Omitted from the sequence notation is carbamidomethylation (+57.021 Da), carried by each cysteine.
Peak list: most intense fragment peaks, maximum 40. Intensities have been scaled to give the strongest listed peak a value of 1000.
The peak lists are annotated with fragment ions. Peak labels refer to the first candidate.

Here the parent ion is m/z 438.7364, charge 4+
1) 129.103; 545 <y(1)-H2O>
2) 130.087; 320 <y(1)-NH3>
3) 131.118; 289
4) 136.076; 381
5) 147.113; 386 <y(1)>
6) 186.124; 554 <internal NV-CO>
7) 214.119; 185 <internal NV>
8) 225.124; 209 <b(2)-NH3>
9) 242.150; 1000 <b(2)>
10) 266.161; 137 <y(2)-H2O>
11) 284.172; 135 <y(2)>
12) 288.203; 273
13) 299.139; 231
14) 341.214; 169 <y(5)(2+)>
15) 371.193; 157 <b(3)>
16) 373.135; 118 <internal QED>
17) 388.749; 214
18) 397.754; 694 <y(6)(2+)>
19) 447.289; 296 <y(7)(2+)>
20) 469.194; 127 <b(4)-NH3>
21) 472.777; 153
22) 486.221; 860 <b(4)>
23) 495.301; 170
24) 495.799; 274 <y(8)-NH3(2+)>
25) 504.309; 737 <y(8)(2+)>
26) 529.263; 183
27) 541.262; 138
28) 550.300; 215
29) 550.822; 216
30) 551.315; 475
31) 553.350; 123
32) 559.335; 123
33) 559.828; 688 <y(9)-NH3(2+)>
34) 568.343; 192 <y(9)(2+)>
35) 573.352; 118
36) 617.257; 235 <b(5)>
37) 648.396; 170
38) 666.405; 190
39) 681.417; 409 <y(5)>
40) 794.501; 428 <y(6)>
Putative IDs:
1. LQEDMQNVLQRLHK (prob. 99%)
Chemical formula: C74H126N24O23S
Calculated monoisotopic mass: 1750.9148 Da
Cleavages seen: 10 of 13
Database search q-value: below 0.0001
Protein's organism: Mus musculus
Observed mass: 1750.916 Da
Residues whose order the peaks leave open: L1-Q2, Q10-L12

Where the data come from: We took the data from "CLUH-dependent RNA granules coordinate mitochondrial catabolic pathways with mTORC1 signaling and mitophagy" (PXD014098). The sample comes from Mus musculus. Sample conditions: material: primary hepatocytes; genotype: liver-specific Cluh knockout. The digestion used trypsin. MS instrument: Q Exactive | fragmentation: HCD.